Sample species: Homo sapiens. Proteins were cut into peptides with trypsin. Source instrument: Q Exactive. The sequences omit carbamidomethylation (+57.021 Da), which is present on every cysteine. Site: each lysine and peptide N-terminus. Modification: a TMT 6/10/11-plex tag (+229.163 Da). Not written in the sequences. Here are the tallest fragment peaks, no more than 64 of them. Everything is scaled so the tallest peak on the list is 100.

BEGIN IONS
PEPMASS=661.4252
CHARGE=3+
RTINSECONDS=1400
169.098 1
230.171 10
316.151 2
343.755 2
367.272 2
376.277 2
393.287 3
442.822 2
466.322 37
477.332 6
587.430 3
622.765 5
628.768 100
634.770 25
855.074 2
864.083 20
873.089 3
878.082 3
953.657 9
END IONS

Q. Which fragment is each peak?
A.
m/z 376.28: y1
m/z 367.27: y2(2+)
m/z 466.32: y4(2+)
m/z 587.43: b1
m/z 343.76: b2(2+)
m/z 393.29: b3(2+)
m/z 442.82: b4(2+)
m/z 953.66: b5-H3PO4
m/z 477.33: b5-H3PO4(2+)
m/z 628.77: parent-H3PO4(3+)
m/z 230.17: tag ion

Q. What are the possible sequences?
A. KVVVS[+79.9663]PTKK, probability 99%

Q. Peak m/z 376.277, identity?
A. The peak at m/z 376.277 is assigned to y1, which represents the last residue (K), charge 1+.

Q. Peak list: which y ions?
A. y1, y2 and y4.